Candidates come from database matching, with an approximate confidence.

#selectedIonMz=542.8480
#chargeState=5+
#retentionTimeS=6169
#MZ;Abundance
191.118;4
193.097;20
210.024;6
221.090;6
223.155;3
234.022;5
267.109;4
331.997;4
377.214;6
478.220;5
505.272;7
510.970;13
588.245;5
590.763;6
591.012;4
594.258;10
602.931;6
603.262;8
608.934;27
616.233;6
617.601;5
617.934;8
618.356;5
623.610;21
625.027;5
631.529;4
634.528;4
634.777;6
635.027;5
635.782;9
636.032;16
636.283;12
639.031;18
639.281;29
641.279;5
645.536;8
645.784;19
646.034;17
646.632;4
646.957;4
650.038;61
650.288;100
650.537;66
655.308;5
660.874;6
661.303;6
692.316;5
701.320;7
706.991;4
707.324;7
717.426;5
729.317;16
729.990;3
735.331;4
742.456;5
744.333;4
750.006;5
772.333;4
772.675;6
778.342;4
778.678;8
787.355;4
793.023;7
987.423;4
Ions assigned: y3+ at 377.21 | y4+ at 505.27 | y5+ at 618.36 | y15+++ at 623.61 | y16+++ at 661.30 | a6+ at 701.32 | y17+++ at 706.99 | y17+++ 13C at 707.32 | b6+ at 729.32 | y18+++ at 750.01 | b19+++ at 778.68 | y19+++ at 793.02
Shortlist:
- LGYEEHIPGQTRDWNEELQTTR + a calcium ion in place of two protons (+37.947 Da) (site open) | 40%
- something unlisted | 60%

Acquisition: The study covers Homo sapiens and Mus musculus. Digestion protease: trypsin. Instrument used: Q Exactive.